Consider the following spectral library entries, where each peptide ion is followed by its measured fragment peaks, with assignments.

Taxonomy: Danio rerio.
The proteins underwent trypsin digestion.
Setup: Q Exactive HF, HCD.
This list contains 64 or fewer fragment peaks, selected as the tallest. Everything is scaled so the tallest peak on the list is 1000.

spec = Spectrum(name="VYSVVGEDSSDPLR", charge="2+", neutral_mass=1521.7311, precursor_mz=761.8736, m_z=[110.072, 112.087, 136.076, 158.092, 169.134, 175.119, 190.339, 190.361, 190.465, 190.486, 197.129, 212.971, 235.145, 245.124, 262.151, 263.140, 268.140, 299.173, 325.188, 332.162, 350.171, 385.255, 408.190, 464.262, 481.290, 526.264, 531.292, 539.784, 540.294, 615.307, 645.817, 654.827, 663.338, 674.349, 693.371, 694.371, 729.361, 730.376, 731.884, 737.392, 738.893, 739.389, 743.886, 744.379, 752.395, 752.889, 793.442, 827.428, 828.430, 975.444, 996.533, 1039.496, 1040.514, 1041.513, 1074.508, 1096.572, 1097.584, 1180.578, 1259.648, 1260.630, 1308.636, 1347.699, 1364.695, 1365.690], intensity=[61, 67, 179, 45, 138, 288, 278, 190, 65, 52, 86, 155, 67, 125, 57, 56, 65, 44, 83, 79, 50, 102, 55, 71, 171, 49, 53, 51, 95, 63, 45, 59, 48, 73, 280, 468, 61, 93, 88, 45, 98, 642, 46, 59, 790, 1000, 45, 213, 482, 180, 49, 127, 364, 501, 103, 54, 85, 77, 50, 148, 93, 130, 46, 113], label=["", "immonium R-17", "immonium Y", "y1-17", "", "y1", "", "", "", "", "", "", "a2", "", "", "b2", "", "", "", "b3-18", "b3", "y3", "", "", "", "", "", "", "", "", "", "", "", "y6", "", "", "", "", "", "", "", "", "", "", "", "", "", "", "", "y9", "", "", "", "", "y10", "", "", "", "", "", "", "", "", ""])
Confidence in the match: 0.99

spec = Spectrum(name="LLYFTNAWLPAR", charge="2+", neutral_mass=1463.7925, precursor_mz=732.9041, m_z=[110.072, 120.081, 129.103, 130.087, 136.076, 147.113, 159.092, 175.119, 183.149, 184.073, 185.130, 185.165, 186.087, 187.144, 199.181, 201.124, 215.139, 217.135, 227.176, 242.150, 245.128, 249.160, 255.109, 259.176, 261.974, 273.120, 277.155, 283.145, 301.442, 311.139, 312.179, 326.181, 343.162, 343.209, 344.206, 345.219, 390.240, 412.186, 434.209, 456.296, 529.281, 590.271, 634.186, 642.375, 658.370, 671.342, 700.393, 703.350, 713.411, 749.215, 780.370, 827.453, 862.295, 928.501, 933.334, 1057.545, 1058.549, 1075.573, 1080.404, 1221.621, 1233.606, 1238.635, 1280.502, 1351.707], intensity=[107, 441, 147, 54, 895, 96, 85, 271, 52, 63, 60, 56, 80, 58, 859, 99, 51, 67, 798, 82, 77, 184, 98, 55, 55, 75, 93, 281, 99, 107, 197, 136, 56, 768, 64, 103, 197, 56, 51, 380, 77, 58, 72, 552, 54, 50, 78, 68, 333, 84, 49, 499, 99, 1000, 136, 56, 72, 847, 258, 49, 62, 864, 72, 79], label=["", "immonium F", "", "", "immonium Y", "", "immonium W", "y1", "", "", "", "", "int NA", "", "a2", "", "", "", "b2", "", "", "int LY-28", "", "", "", "", "int LY", "int YF-28", "", "int YF", "", "y3-17", "", "y3", "", "", "b3", "int YFT", "", "y4", "y9-18^2", "", "", "y5", "", "", "", "", "y6", "", "", "y7", "", "y8", "", "", "y9-17", "y9", "", "", "", "y10", "", "y11"])
Confidence in the match: 0.99

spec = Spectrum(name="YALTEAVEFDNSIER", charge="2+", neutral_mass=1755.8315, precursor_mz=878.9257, m_z=[110.072, 120.081, 126.055, 129.102, 133.043, 136.076, 138.055, 147.113, 147.900, 159.092, 168.066, 175.119, 203.103, 204.087, 204.135, 207.113, 213.900, 213.918, 213.937, 215.139, 218.060, 231.096, 235.108, 282.180, 301.443, 302.135, 304.164, 348.193, 397.210, 409.223, 415.216, 431.223, 437.213, 447.185, 480.224, 496.269, 504.277, 518.222, 551.260, 618.316, 631.307, 649.315, 664.346, 682.331, 721.372, 733.348, 746.348, 758.412, 765.352, 779.367, 833.401, 835.886, 850.445, 860.436, 861.420, 864.412, 869.918, 1009.459, 1108.531, 1179.568, 1308.614, 1309.601, 1409.665, 1522.741], intensity=[207, 207, 147, 264, 92, 459, 134, 150, 74, 199, 77, 346, 90, 228, 101, 321, 113, 164, 114, 147, 114, 73, 702, 84, 179, 173, 108, 141, 78, 91, 106, 161, 90, 120, 82, 77, 82, 110, 228, 279, 124, 102, 121, 82, 79, 360, 108, 92, 260, 505, 139, 132, 251, 224, 339, 124, 99, 1000, 790, 771, 440, 248, 570, 114], label=["", "immonium F", "", "", "", "immonium Y", "", "", "", "", "", "y1", "int TE-28", "", "", "a2", "", "", "", "int LT", "", "int TE", "b2", "", "", "int TEA", "y2", "b3", "", "", "", "b4-18", "", "", "", "", "y4", "", "", "y5", "b6-18", "b6", "", "", "", "y6", "", "", "", "", "", "", "", "", "", "", "parent-18^2", "y8", "y9", "y10", "y11", "", "y12", "y13"])
Confidence in the match: 0.99